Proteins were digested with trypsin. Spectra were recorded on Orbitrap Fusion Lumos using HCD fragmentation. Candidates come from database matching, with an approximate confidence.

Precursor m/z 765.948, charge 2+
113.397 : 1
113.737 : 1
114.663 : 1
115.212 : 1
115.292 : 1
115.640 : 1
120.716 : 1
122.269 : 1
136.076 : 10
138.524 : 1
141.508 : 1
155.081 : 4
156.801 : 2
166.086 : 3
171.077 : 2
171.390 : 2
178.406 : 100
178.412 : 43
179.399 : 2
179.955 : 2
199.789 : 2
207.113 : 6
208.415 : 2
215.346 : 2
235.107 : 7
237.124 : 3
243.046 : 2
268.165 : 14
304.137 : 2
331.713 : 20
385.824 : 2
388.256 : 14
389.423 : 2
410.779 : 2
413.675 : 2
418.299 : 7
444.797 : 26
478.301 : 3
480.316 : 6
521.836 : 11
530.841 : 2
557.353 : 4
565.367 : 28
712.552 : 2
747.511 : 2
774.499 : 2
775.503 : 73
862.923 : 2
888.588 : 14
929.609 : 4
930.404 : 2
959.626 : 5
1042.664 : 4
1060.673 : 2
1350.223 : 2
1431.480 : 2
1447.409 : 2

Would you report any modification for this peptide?
Yes - a TMTpro tag on the N-terminus.

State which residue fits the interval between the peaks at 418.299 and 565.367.
The spacing comes out at 147.068. That corresponds to phenylalanine (F), residue mass 147.068.

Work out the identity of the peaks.
166.086 -> y1 +F, 237.124 -> y2 +A, 418.299 -> b1 +[TMTpro]-L, 565.367 -> b2 +F, 775.503 -> b4 +PL, 888.588 -> b5 +L, 959.626 -> b6 +A, 1060.673 -> b7 +T, 1042.664 -> b7-H2O, 747.511 -> a4, 136.076 -> Y immonium

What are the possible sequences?
[TMTpro]-LFPLLATAYAF (99%)

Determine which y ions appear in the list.
y1 and y2.

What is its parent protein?
Peroxisomal acyl-coenzyme A oxidase 1 (ACOX1, Q15067), residues 331 to 341.

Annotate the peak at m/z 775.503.
The m/z 775.503 peak is b4, meaning the first 4 residues (LFPL), charge 1+.